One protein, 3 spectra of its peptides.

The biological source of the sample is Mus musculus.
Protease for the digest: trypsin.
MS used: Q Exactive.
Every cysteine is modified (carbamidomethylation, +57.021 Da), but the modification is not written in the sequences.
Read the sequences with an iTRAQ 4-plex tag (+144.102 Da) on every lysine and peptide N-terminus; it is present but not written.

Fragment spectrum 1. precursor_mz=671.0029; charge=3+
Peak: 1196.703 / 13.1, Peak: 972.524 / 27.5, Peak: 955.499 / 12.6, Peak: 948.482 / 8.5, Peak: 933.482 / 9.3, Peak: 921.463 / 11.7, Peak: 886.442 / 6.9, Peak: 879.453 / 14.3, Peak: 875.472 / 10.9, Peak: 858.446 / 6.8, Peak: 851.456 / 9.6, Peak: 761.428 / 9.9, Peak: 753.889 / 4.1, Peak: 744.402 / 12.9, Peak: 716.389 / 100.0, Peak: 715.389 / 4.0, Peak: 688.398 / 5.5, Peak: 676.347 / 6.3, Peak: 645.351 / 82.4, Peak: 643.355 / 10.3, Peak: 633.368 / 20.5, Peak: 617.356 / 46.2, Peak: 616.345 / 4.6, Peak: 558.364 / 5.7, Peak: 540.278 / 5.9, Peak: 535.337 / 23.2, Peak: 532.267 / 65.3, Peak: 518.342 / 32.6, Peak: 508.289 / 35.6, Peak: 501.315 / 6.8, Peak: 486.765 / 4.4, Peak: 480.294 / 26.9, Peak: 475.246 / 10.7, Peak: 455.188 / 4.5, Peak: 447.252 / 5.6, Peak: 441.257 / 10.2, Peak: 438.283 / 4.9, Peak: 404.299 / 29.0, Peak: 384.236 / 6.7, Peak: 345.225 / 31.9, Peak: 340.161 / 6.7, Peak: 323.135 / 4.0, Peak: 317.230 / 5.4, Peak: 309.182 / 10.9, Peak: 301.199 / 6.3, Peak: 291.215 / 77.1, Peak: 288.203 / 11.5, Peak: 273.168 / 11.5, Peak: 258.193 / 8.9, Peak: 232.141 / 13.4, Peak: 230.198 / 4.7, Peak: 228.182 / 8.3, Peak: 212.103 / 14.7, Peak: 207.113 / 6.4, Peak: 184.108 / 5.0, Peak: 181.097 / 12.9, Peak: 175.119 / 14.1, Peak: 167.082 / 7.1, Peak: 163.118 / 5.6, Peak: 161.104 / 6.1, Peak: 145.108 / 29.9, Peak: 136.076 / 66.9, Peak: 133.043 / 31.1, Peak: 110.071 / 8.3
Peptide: IGCGIAYCPNQDNLK
Posterior probability: 0.99
Runners-up: nothing close
Peak assignments: [(133.043, "immonium C(cam)"), (136.076, "immonium Y"), (145.108, "whole tag"), (184.108, "internal PN-CO"), (212.103, "internal PN"), (230.198, "a1"), (258.193, "b1"), (291.215, "y1"), (340.161, "internal PNQ"), (404.299, "y2"), (447.252, "a3"), (455.188, "internal PNQD"), (475.246, "b3"), (486.765, "y7(2+)"), (501.315, "y3-NH3"), (518.342, "y3"), (532.267, "b4"), (616.345, "y4-NH3"), (617.356, "a5"), (633.368, "y4"), (645.351, "b5"), (688.398, "a6"), (716.389, "b6"), (744.402, "y5-NH3"), (761.428, "y5"), (851.456, "a7"), (858.446, "y6-NH3"), (875.472, "y6"), (879.453, "b7"), (955.499, "y7-NH3"), (972.524, "y7")]

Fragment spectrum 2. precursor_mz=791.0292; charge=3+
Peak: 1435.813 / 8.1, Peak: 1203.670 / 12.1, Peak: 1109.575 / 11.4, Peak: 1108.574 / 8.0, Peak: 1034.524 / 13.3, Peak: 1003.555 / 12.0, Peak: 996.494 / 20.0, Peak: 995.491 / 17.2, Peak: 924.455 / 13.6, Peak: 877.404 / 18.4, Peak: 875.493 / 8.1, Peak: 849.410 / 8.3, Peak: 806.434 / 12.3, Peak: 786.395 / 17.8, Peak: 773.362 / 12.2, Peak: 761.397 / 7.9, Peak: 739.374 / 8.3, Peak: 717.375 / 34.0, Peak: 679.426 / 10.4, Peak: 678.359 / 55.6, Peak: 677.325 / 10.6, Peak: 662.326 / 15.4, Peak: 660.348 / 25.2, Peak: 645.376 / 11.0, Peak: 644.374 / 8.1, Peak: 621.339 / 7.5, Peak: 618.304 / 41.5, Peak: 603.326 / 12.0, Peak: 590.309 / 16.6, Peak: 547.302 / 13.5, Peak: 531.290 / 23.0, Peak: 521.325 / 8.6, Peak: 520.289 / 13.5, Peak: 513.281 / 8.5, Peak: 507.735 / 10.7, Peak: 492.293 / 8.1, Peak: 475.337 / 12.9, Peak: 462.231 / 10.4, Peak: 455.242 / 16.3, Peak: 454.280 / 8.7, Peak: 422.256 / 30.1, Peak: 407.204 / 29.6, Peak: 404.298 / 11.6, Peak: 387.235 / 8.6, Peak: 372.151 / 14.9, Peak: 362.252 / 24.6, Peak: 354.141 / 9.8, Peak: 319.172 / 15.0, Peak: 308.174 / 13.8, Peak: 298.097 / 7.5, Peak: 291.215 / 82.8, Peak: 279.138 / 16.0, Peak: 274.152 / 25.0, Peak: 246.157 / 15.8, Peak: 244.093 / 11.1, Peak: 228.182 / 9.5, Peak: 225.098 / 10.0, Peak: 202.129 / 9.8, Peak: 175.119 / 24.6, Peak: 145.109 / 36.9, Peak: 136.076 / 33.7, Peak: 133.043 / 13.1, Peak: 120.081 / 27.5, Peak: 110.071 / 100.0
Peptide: YFYVCHYCPMGNNVMK
Posterior probability: 0.99
Runners-up: nothing close
Peak assignments: [(110.071, "immonium H"), (120.081, "immonium F"), (133.043, "immonium C(cam)"), (136.076, "immonium Y"), (145.109, "whole tag"), (291.215, "y1"), (308.174, "b1"), (422.256, "y2"), (455.242, "b2"), (507.735, "b6(2+)"), (521.325, "y3"), (590.309, "a3"), (618.304, "b3"), (717.375, "b4"), (806.434, "y6"), (849.410, "a5"), (877.404, "b5"), (1034.524, "y8")]

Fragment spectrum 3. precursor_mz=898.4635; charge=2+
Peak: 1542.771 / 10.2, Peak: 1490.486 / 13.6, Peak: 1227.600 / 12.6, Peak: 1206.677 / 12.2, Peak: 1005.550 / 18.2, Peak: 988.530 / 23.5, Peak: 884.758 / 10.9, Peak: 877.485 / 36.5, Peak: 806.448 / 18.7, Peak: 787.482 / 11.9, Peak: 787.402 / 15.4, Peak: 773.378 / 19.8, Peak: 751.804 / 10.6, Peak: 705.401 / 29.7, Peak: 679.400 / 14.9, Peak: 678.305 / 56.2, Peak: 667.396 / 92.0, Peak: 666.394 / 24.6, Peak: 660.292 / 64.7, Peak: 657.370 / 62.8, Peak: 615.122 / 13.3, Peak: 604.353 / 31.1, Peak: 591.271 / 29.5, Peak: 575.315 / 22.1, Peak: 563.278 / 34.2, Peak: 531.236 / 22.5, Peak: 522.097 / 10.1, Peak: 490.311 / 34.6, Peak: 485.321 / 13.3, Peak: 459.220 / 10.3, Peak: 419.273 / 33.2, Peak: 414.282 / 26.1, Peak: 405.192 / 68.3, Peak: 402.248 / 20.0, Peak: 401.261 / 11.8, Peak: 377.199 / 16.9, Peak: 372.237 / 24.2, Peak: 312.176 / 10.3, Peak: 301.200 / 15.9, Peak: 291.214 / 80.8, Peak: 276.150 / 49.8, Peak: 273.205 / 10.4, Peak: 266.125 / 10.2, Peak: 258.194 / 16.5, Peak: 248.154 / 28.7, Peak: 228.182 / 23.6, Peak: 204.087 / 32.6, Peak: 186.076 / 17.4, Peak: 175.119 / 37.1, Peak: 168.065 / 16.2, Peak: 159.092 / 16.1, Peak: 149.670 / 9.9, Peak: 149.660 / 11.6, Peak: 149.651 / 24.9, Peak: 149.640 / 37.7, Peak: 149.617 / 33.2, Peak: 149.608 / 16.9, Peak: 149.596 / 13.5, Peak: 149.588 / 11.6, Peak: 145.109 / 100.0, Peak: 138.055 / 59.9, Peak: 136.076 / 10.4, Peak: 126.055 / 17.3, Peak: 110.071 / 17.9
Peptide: MEWSIQATTNAQK
Posterior probability: 0.99
Runners-up: nothing close
Peak assignments: [(145.109, "whole tag"), (159.092, "immonium W"), (248.154, "a1"), (273.205, "y1-H2O"), (276.150, "b1"), (291.214, "y1"), (377.199, "a2"), (401.261, "y2-H2O"), (402.248, "y2-NH3"), (405.192, "b2"), (419.273, "y2"), (490.311, "y3"), (563.278, "a3"), (591.271, "b3"), (604.353, "y4"), (660.292, "b4-H2O"), (678.305, "b4"), (705.401, "y5"), (773.378, "b5-H2O"), (806.448, "y6"), (877.485, "y7"), (1005.550, "y8")]

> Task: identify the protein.
Cysteine-rich secretory protein 2 (Crisp2, P16563).

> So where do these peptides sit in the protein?
MEWSIQATTNAQK (62-74), IGCGIAYCPNQDNLK (148-162), YFYVCHYCPMGNNVMK (163-178).

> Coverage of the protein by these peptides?
Coverage by residue: 44 of 243 (18%).